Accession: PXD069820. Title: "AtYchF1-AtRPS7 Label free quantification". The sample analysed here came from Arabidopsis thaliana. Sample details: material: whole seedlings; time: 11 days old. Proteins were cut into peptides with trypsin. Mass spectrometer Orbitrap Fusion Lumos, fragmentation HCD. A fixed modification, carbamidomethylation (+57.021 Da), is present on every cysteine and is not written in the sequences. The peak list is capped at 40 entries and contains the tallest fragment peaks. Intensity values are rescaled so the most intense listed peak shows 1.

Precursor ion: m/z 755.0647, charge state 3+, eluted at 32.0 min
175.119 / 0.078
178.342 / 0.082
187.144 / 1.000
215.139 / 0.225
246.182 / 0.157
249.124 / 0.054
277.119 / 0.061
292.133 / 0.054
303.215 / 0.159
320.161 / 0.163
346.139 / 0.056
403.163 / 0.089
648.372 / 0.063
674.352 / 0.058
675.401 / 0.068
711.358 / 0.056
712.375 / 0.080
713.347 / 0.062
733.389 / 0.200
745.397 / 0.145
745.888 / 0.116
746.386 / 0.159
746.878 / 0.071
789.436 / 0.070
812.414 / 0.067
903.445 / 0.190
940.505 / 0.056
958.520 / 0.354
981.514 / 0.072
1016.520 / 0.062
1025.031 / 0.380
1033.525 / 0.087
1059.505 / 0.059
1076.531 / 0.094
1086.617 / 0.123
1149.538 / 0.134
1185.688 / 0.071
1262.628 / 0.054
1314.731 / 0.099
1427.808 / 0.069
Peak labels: y2 = 246.18, y6 = 675.40, y9 = 958.52, y10 = 1086.62, y11 = 1185.69, y12 = 1314.73, y13 = 1427.81, y18^2 = 981.51, y19^2 = 1025.03, b2 = 215.14, y9-H2O = 940.51, y19-NH3^2 = 1016.52, a2 = 187.14, int FE-CO = 249.12, int FE = 277.12, int SGSN = 346.14
Candidate: TLSGSNFEIEVKPADKVSDVK
Match confidence: 90%
Runners-up: none
Mods: none
Formula: C99H163N25O35
Precursor error: -0.9 ppm
Backbone bonds with an ion: 9 of 20
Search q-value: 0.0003
Order taken from the database: T1-L2, G4-E8, P13-D15, K16-D19, V20-K21